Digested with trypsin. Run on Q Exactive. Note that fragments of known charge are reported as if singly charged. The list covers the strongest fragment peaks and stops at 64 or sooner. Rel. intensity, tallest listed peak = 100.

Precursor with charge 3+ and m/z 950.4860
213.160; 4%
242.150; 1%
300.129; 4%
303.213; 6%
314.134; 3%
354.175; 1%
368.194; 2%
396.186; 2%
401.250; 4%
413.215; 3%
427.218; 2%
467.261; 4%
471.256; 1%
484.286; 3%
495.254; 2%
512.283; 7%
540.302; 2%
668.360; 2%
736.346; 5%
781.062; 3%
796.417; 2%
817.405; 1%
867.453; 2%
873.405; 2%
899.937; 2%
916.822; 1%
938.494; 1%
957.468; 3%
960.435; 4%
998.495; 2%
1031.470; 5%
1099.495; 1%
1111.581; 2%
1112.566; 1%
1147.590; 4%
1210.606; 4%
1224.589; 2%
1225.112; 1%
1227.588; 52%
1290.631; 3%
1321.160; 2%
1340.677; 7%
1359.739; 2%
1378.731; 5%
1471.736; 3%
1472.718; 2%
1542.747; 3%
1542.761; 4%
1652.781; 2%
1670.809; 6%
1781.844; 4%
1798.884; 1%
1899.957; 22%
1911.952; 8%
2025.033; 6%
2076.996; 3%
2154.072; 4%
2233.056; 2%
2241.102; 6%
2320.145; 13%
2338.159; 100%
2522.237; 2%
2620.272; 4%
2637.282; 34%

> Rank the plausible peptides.
LVGGGQPSEILQQAMLPVASHSAC[Carbamidomethyl]DRK (99%)

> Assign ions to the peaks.
- 303.213: y2+
- 736.346: y6+
- 873.405: y7+
- 960.435: y8+
- 1031.470: y9+
- 1227.588: y11+
- 1340.677: y12+
- 1542.747: y14+
- 1670.809: y15+
- 1798.884: y16+
- 899.937: y16++
- 1911.952: y17+
- 2025.033: y18+
- 2154.072: y19+
- 2241.102: y20+
- 2338.159: y21+
- 1290.631: y24++
- 2637.282: y25+
- 213.160: b2+
- 512.283: b6+
- 938.494: b10+
- 1378.731: b14+
- 1652.781: y15-H2O+
- 1781.844: y16-NH3+
- 2320.145: y21-H2O+
- 1225.112: y22-NH3++
- 2620.272: y25-NH3+
- 495.254: b6-NH3+
- 484.286: a6+
- 242.150: int LQ
- 300.129: int GGGQ
- 314.134: int PSE
- 427.218: int PSEI
- 540.302: int PSEIL
- 668.360: int PSEILQ

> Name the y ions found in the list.
y2, y6, y7, y8, y9, y11, y12, y14, y15, y16, y17, y18, y19, y20, y21, y24 and y25.

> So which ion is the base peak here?
m/z 2338.159 corresponds to y21+, i.e. the last 21 residues (PSEILQQAMLPVASHSACDRK), charge 1+.

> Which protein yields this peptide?
Peptidase S1 domain-containing protein (NEMVEDRAFT_v1g2158, A7SZF8), residues 142 to 168.